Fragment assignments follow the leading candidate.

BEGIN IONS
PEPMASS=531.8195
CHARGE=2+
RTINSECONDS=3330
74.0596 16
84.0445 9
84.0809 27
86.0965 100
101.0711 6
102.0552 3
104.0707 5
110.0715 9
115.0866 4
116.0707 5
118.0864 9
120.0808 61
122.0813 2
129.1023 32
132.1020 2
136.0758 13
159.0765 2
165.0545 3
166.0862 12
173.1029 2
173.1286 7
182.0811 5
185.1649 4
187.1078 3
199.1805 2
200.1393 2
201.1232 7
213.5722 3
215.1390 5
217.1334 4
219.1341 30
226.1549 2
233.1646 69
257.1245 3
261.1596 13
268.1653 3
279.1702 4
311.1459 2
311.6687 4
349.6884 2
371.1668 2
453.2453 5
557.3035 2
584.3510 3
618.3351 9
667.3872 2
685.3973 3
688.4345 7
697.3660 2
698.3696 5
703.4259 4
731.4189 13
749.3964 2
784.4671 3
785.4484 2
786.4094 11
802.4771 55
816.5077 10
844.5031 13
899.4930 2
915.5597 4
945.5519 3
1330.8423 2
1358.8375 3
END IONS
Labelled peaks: 74.0596 = T immonium, 86.0965 = L/I immonium, 118.0864 = y1, 120.0808 = F immonium, 201.1232 = y2-H2O, 215.1390 = internal IT, 219.1341 = y2, 233.1646 = a2, 261.1596 = b2, 618.3351 = b5, 688.4345 = y6, 703.4259 = a6, 731.4189 = b6, 784.4671 = y7-H2O, 785.4484 = y7-NH3, 802.4771 = y7, 816.5077 = a7, 844.5031 = b7, 915.5597 = y8, 945.5519 = b8
Putative peptide: FINSRIITV (99%)
Chemical formula: C49H83N13O13; Bonds covered: 7 of 8; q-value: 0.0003; Organism: Homo sapiens

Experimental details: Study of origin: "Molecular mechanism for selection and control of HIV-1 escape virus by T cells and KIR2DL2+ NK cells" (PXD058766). The study covers Homo sapiens and Human immunodeficiency virus 1. Recorded for this sample: strain: CD4.221-C*12:02; material: B lymphoblastoid cells; treatment: HIV-1 NL4-3 PolV472A infection; genotype: virus Pol V472A mutant; time: 3 days post infection; extract: HLA class I peptides (W6/32 immunoprecipitation); fraction: even fraction pool. The analysis was done without digesting the sample with a protease. Tandem mass spectra were obtained on Q Exactive HF.